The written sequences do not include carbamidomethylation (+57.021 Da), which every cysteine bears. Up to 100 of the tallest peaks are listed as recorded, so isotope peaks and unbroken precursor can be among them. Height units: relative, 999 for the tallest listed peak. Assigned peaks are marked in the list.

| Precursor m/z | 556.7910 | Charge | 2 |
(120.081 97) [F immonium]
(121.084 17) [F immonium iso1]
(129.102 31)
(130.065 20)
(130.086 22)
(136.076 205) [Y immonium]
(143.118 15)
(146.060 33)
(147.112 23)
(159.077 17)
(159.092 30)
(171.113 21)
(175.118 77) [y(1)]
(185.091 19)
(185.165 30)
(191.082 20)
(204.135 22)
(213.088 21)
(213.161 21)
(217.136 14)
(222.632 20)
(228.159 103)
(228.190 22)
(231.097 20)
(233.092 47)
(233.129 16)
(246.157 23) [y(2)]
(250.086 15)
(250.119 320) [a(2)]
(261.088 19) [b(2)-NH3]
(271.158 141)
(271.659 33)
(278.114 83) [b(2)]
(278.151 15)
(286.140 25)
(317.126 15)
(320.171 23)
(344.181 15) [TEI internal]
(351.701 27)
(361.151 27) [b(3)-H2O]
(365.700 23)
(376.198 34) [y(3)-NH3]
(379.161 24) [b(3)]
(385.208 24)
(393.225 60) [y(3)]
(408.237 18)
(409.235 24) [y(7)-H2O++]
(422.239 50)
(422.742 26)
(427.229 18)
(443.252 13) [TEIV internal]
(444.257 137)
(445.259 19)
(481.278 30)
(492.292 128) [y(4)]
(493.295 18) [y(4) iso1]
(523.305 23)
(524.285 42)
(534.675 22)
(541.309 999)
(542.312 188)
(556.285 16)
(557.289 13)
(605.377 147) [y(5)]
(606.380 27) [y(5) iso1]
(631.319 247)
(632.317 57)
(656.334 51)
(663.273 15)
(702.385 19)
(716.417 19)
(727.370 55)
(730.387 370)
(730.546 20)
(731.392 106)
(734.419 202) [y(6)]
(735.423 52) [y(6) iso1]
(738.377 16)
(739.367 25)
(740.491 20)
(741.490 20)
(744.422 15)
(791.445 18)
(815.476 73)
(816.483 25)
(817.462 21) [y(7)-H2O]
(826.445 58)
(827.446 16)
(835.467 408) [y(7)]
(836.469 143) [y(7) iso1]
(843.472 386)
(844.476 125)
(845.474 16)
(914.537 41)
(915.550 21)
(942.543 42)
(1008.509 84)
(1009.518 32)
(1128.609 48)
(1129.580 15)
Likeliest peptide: NYTEIVFAR
Estimated probability: 0.99
Runners-up: nothing close
Chemical formula: C51H77N13O15
Theoretical neutral mass: 1111.5662 Da
Bond coverage: 7 of 8
Protein match: Sodium/potassium-transporting ATPase subunit alpha (ATP1A4, A0A9L0QX34)
Location: 721-729
Species: Equus caballus
Observed mass: 1111.567 Da
Order not shown by the fragments: N1-Y2

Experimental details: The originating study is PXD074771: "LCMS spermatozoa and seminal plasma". The sample comes from Equus caballus. Conditions of this sample: material: spermatozoa (semen pellet). Proteolytic enzyme: trypsin. Instrument: Q Exactive HF, HCD.